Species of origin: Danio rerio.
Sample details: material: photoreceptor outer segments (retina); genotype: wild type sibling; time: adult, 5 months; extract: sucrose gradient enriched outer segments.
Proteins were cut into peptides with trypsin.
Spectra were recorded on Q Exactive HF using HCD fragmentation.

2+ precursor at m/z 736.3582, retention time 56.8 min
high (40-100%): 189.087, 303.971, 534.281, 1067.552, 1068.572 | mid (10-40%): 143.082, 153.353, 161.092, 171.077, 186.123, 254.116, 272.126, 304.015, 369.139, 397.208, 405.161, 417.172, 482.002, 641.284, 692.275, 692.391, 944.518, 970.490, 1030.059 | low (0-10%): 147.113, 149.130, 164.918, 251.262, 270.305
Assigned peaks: 147.11 = y1 +K; 397.21 = y3 +SY; 970.49 = y9; 1067.55 = y10 +P; 534.28 = y10++; 189.09 = b2 +ST; 405.16 = b4 +TD; 171.08 = b2-H2O; 272.13 = b3-H2O; 161.09 = a2
Candidates:
- STTDPGGFALQSYK [very likely]
Modified residues: none
Calculated monoisotopic mass: 1470.6991 Da
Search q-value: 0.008
Protein: Putative monooxygenase p33MONOX (sb:eu284, A0AB13A7M3)
Location: 236-249
Species: Danio rerio
Neutral mass: 1470.702 Da
Order not shown by the fragments: S1-T2, T3-D4, G6-Q11, S12-Y13